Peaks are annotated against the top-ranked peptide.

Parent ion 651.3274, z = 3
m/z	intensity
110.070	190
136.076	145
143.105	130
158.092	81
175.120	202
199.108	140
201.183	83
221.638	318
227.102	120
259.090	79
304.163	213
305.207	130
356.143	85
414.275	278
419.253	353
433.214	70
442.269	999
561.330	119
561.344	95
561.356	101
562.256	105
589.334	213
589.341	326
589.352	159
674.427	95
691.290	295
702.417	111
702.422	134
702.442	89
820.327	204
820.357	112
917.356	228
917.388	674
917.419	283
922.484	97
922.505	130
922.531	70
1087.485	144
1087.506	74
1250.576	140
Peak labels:
175.120 y(1)
304.163 y(2)
562.256 y(4)
691.290 y(5)
820.327 y(6)
917.388 y(7)
1087.485 y(9)
1250.576 y(10)
442.269 b(1)
221.638 b(1)(2+)
589.341 b(2)
702.422 b(3)
922.505 b(5)
158.092 y(1)-NH3
414.275 a(1)
561.344 a(2)
674.427 a(3)
199.108 int PE-CO
227.102 int PE
356.143 int PEE
110.070 imm. H
136.076 imm. Y
Match: [+304.2054]-HFLYGLPEEEEER (secure)
Modifications: an iTRAQ 8-plex tag on the N-terminus | Formula: C81[13C]7H130N21[15N]O28 | Calculated mass: 1950.9630 Da | Mass error: -1.4 ppm | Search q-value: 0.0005 | Protein: Natural resistance-associated macrophage protein 1 (SLC11A1, A0ABI7Y122) | Protein positions: 531-543 | Taxon: Felis catus | Neutral mass: 1950.960 Da | Order not shown by the fragments: none

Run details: Sampled organism(s): Felis catus. Conditions of this sample: time: 7 days post-infection. Enzyme used for proteolysis: trypsin. Spectra from TripleTOF 5600.